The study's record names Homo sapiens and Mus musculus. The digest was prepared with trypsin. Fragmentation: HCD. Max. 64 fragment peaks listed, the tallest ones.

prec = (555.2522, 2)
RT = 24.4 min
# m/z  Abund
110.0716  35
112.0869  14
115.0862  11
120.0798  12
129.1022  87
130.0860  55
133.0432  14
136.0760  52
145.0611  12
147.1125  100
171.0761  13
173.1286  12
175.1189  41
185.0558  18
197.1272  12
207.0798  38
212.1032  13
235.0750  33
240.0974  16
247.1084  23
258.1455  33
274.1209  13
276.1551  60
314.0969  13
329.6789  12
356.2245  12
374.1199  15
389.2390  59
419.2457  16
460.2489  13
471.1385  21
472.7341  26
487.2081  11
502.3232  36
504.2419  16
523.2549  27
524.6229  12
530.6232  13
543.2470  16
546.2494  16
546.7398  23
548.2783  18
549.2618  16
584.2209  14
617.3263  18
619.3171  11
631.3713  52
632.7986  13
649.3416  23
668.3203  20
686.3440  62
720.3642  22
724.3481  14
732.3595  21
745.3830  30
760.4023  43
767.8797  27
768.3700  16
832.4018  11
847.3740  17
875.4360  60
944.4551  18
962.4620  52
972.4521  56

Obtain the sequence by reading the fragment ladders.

The precursor is at m/z 555.2522, its charge is 2+, and its neutral mass is 1108.490 Da.

Start at 19.018 (water plus a proton) and follow the y series from the C-terminus:
y1 147.1125: +128.0947 = K
y2 276.1551: +129.0426 = E
y3 389.2390: +113.0839 = L/I
y4 502.3232: +113.0842 = L/I
y5 631.3713: +129.0481 = E
y6 760.4023: +129.0310 = E
y7 875.4360: +115.0337 = D
y8 962.4620: +87.0260 = S
Step from the last y ion to MH+: 147.04 = M(+15.99)

Spectrum assigned to M[+15.9949]SDEEILEK (calc. 1108.496 Da). Telling L from I takes more than these masses.

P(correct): 99%
Fragment assignments:
mz,ion
129.1022,y1-H2O+
130.0860,y1-NH3+
147.1125,y1+
171.0761,b2-CH4SO+
207.0798,a2+
235.0750,b2+
258.1455,y2-H2O+
276.1551,y2+
374.1199,int. DEE
389.2390,y3+
472.7341,y8-H2O++
502.3232,y4+
523.2549,precursor-CH4SO++
546.2494,precursor-H2O++
546.7398,precursor-NH3++
631.3713,y5+
760.4023,y6+
875.4360,y7+
944.4551,y8-H2O+
962.4620,y8+